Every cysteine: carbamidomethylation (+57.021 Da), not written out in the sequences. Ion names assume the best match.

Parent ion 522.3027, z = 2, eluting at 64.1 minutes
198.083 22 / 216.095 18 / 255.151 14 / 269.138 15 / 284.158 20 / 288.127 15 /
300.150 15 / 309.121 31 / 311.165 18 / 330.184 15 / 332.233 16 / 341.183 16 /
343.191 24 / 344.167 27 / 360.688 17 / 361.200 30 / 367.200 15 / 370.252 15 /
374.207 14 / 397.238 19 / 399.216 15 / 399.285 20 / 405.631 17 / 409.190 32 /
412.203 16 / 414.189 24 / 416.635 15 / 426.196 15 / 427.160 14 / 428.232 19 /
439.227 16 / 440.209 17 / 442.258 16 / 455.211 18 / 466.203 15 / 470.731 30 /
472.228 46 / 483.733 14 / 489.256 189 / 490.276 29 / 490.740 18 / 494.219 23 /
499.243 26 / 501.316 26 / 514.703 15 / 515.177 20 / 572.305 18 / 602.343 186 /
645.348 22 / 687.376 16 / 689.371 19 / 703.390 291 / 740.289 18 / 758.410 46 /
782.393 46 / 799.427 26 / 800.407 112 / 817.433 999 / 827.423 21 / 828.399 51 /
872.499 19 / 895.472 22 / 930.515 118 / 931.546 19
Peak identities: y2 361.200, y3 489.256, y4 602.343, y5 703.390, y6 817.433, y7 930.515, y2-NH3 344.167, y3-NH3 472.228, y5-H2O(2+) 343.191, y6-H2O 799.427, y6-NH3 800.407, int(LQW) 428.232
Suggested sequence: LINTLQWR
Confidence: 99%
PTMs: none | Chemical formula: C48H78N14O12 | Theoretical neutral mass: 1042.5924 Da | Error: -1.5 ppm | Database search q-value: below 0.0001 | From protein: CRAL-TRIO domain-containing protein C589.09, mitochondrial (SPAC589.09, Q9HDZ5) | Location: 101-108 | Taxon: Schizosaccharomyces pombe | Residues the ladder does not order: W7-R8

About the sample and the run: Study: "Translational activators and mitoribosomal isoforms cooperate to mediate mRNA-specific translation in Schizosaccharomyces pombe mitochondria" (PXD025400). Sample source (organism): Schizosaccharomyces pombe 927. The sample: material: mitochondria; extract: anti-cMyc immunoprecipitate. Proteins were subjected to digestion with trypsin. The mass spectrometer used for acquisition was timsTOF Pro.